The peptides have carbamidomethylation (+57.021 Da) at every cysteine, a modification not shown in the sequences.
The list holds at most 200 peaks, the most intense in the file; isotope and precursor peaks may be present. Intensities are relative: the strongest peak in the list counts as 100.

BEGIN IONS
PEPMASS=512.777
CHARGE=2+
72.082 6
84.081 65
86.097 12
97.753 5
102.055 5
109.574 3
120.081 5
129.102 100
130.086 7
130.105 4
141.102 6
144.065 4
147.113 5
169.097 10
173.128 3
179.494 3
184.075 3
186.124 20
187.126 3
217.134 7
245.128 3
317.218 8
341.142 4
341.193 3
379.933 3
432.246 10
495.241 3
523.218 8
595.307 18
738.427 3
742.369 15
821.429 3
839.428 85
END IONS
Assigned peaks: 147.113 -> y1 +K | 317.218 -> y3 +AV | 432.246 -> y4 +D | 742.369 -> y6 +YF | 839.428 -> y7 +P | 186.124 -> b2 +KG | 129.102 -> y1-H2O | 130.086 -> y1-NH3 | 169.097 -> b2-NH3 | 523.218 -> int(PYFD) | 72.082 -> imm V | 84.081 -> imm K-NH3 | 120.081 -> imm F | 130.105 -> y1-H2O 13C | 187.126 -> b2 13C
Best hit: KGPYFDAVK (75%); or none of these (25%)
Neutral mass: 1023.539 Da

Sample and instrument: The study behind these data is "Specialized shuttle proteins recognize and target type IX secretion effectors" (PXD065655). The sample was taken from Flavobacterium johnsoniae. Cleavage enzyme: trypsin. For these measurements the instrument was Q Exactive Plus. Multiply charged fragments may be listed at their singly charged m/z, since the data were charge-deconvoluted.